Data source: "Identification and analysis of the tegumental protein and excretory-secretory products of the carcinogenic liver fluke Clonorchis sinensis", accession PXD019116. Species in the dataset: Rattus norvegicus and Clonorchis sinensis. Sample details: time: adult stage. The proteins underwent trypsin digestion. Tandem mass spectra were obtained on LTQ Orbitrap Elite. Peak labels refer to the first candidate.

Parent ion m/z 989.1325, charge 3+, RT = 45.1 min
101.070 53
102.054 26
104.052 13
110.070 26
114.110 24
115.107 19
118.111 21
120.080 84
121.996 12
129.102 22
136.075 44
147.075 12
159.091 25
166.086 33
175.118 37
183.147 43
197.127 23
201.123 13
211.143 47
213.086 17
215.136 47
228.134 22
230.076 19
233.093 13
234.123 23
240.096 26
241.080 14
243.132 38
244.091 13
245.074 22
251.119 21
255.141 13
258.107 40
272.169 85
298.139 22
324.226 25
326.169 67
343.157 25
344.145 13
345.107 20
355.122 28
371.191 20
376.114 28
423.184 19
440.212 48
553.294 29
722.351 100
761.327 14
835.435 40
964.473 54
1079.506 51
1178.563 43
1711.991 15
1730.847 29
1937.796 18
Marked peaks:
| m/z | ion |
|---|---|
| 101.070 | immonium Q |
| 102.054 | immonium E |
| 104.052 | immonium M |
| 110.070 | immonium H |
| 120.080 | immonium F |
| 175.118 | y1 |
| 183.147 | int. PL-CO |
| 197.127 | int. VP |
| 211.143 | int. PL |
| 215.136 | a2 |
| 228.134 | int. NL |
| 230.076 | int. DN |
| 240.096 | int. EQ-H2O |
| 243.132 | b2 |
| 244.091 | int. EN |
| 245.074 | int. ED |
| 255.141 | y2-NH3 |
| 258.107 | int. EQ |
| 272.169 | y2 |
| 326.169 | int. PLD |
| 343.157 | int. LDN |
| 344.145 | int. EDV |
| 371.191 | b3 |
| 376.114 | int. MED |
| 440.212 | int. PLDN |
| 553.294 | int. PLDNL |
| 722.351 | y6 |
| 761.327 | b6 |
| 835.435 | y7 |
| 964.473 | y8 |
| 1079.506 | y9 |
| 1178.563 | y10 |
| 1730.847 | y15 |
Call: IEQENFMEDVPLDNLVDELPSHEPR (90%)
Elemental formula: C128H197N33O46S
Calculated monoisotopic mass: 2964.3811 Da
Matched intensity: 73%
Backbone bonds with an ion: 11 of 24
Protein: Glia maturation factor beta (CSKR_110129, A0A8T1MQ17)
Location: 42-66
Taxon: Clonorchis sinensis
Measured neutral mass: 2964.376 Da
Specificity: one end was not made by the enzyme
Residues whose order the peaks leave open: I1-E2, E4-F6, M7-V10, P11-L15, P20-E23